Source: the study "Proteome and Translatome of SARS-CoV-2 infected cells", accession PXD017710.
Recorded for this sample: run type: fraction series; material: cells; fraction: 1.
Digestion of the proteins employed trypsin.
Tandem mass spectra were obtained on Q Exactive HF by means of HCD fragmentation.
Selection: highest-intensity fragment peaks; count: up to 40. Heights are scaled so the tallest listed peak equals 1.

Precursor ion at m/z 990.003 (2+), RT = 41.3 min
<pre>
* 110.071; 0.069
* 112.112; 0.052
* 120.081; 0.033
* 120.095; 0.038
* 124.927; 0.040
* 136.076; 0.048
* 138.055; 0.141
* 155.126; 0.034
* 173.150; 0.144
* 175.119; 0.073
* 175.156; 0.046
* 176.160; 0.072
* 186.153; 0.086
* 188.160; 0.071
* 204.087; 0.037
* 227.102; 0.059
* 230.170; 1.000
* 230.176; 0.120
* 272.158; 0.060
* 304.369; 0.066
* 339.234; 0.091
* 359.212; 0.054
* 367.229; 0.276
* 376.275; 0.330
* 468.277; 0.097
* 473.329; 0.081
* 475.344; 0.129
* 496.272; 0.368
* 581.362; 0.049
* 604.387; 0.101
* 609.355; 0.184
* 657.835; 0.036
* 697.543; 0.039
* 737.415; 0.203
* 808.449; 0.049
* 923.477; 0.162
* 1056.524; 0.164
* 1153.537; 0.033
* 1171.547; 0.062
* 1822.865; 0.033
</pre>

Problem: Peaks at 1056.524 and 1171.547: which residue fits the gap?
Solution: Here the gap is 115.023, a match for asparagine (N) with deamidation with its residue mass of 115.027.

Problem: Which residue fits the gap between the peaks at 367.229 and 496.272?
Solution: The gap amounts to 129.043; the matching residue is glutamate (E) at residue mass 129.043.

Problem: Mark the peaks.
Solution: 230.170 [intact tag], 496.272 [b2], 376.275 [y1], 367.229 [b1], 737.415 [b4], 609.355 [b3], 1056.524 [y6], 923.477 [b6], 475.344 [y2], 604.387 [y3], 468.277 [a2], 339.234 [a1], 110.071 [H immonium], 1171.547 [y7], 808.449 [b5], 581.362 [a3], 136.076 [Y immonium], 1153.537 [y7-H2O]

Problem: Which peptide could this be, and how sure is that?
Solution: [+229.1629]-HELQAN[+0.9840]C[+57.0215]YEEVK[+229.1629]
Probability correct: 99%
Close rivals: none close

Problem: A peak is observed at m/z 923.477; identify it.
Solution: The ion b6 gives the peak at m/z 923.477; it corresponds to the first 6 residues (HELQAN), charge 1+.

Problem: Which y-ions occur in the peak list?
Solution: y1, y2, y3, y6 and y7.

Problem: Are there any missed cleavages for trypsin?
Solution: Missed sites: 0.